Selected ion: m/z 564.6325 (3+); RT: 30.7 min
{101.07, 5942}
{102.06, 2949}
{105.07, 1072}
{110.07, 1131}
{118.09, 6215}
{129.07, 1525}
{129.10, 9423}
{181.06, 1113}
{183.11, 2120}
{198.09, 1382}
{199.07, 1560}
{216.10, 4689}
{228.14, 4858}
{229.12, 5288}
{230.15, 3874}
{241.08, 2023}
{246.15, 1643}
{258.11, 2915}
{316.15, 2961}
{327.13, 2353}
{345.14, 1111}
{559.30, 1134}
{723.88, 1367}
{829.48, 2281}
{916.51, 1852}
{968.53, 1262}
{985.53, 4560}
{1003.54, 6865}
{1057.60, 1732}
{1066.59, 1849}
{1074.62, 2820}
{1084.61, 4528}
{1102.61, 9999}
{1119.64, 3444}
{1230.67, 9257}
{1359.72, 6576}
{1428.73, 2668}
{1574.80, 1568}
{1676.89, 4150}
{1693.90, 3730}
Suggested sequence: TKTAKDALSSVQESQV [confident, 99%]
Calculated mass: 1690.8737 Da
Intensity explained: 69%
Bond coverage: 9 of 15
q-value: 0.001
Protein: Apolipoprotein C-III (APOC3, P02656)
Taxon: Homo sapiens
Order not fixed by the main ion series: T1-K2, T3-L8
Marked peaks: immonium E at 102.06, y_1 at 118.09, int SQ-H2O at 198.09, int SQ at 216.10, y_2-H2O at 228.14, y_2-NH3 at 229.12, b_2 at 230.15, y_2 at 246.15, int QE at 258.11, y_3-NH3 at 316.15, int QES-H2O at 327.13, int QES at 345.14, b_14^2 at 723.88, b_8 at 829.48, b_9 at 916.51, b_10-H2O at 985.53, b_10 at 1003.54, a_11 at 1074.62, b_11-H2O at 1084.61, b_11 at 1102.61, b_12 at 1230.67, b_13 at 1359.72, b_14-H2O at 1428.73, b_15 at 1574.80

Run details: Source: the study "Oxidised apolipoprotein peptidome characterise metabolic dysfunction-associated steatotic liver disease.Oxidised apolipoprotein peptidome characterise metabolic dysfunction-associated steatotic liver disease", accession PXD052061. The specimen is from Homo sapiens. Conditions of this sample: material: serum. Digestion protocol: none (no protease). The measurements were made on Q Exactive.